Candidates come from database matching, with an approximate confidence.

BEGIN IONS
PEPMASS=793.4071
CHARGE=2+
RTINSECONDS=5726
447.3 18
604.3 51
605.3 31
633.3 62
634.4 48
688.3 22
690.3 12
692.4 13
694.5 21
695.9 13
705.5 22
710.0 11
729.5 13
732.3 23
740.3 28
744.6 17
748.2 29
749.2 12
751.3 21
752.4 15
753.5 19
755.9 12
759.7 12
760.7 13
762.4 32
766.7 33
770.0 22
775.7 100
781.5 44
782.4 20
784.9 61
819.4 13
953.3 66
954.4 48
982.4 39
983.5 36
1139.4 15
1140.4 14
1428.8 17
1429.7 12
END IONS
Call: (tmt)-TASDYADGEAK(tmt)
Probability: 0.99
PTMs: a TMT 6/10/11-plex tag on the N-terminus and a TMT 6/10/11-plex tag on K11 | Bonds covered: 5 of 10 | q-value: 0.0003 | Cleavage: one end was not made by the enzyme | Order not fixed by the main ion series: T1-D4, G8-E9, A10-K11
Peaks accounted for: 447.3 [y2]; 604.3 [b4]; 633.3 [y4]; 748.2 [y5]; 749.2 [y5 isotope]; 819.4 [y6]; 953.3 [b7]; 954.4 [b7 isotope]; 982.4 [y7]; 1139.4 [b9]

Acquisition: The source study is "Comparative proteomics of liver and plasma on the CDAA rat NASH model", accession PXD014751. The sample was obtained from Rattus norvegicus. Peptides were produced with trypsin as the protease. Acquisition: CID on Orbitrap Fusion Lumos. Expect fragment mass errors of up to 0.5 m/z.